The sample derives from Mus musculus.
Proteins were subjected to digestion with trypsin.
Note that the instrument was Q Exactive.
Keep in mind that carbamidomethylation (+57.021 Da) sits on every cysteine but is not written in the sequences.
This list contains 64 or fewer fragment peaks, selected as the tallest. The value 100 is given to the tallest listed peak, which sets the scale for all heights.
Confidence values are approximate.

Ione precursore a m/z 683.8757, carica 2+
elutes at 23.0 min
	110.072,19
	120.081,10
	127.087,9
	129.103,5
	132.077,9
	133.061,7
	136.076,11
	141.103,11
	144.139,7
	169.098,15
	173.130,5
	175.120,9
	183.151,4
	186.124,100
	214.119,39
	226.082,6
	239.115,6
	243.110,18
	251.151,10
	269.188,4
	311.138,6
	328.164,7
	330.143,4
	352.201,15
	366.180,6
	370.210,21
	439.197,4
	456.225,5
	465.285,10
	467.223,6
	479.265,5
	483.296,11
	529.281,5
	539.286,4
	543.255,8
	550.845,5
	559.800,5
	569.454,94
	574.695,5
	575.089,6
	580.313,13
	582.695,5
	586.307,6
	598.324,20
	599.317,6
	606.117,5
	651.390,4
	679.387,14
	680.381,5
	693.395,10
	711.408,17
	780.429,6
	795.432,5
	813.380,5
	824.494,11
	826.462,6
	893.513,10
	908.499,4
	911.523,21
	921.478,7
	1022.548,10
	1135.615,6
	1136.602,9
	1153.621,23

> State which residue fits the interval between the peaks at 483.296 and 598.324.
A difference of 115.028 is observed; it matches aspartate (D), residue mass 115.027.

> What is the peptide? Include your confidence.
NVNQSLLDLHTL
Conf.: 99%
Could also be: -

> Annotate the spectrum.
Imm-H	110.072
a_2+	186.124
b_2+	214.119
internal HT	239.115
internal NQ	243.110
internal LH	251.151
b_3-NH3+	311.138
b_3+	328.164
internal NQS	330.143
y_3-H2O+	352.201
internal DLH	366.180
y_3+	370.210
b_4-NH3+	439.197
b_4+	456.225
y_4-H2O+	465.285
internal LDLH	479.265
y_4+	483.296
b_5+	543.255
y_5-H2O+	580.313
y_5+	598.324
y_6-H2O+	693.395
y_6+	711.408
y_7+	824.494
y_8-H2O+	893.513
y_8+	911.523
y_10-H2O+	1135.615
y_10-NH3+	1136.602
y_10+	1153.621

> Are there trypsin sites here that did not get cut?
Count: 0.

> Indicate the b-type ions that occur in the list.
b2, b3, b4 and b5.

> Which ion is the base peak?
You are looking at a_2+ at m/z 186.124, which corresponds to the first 2 residues (NV), charge 1+, minus CO.

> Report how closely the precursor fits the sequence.
theoretical_mz=683.8699; error=+8.5 ppm.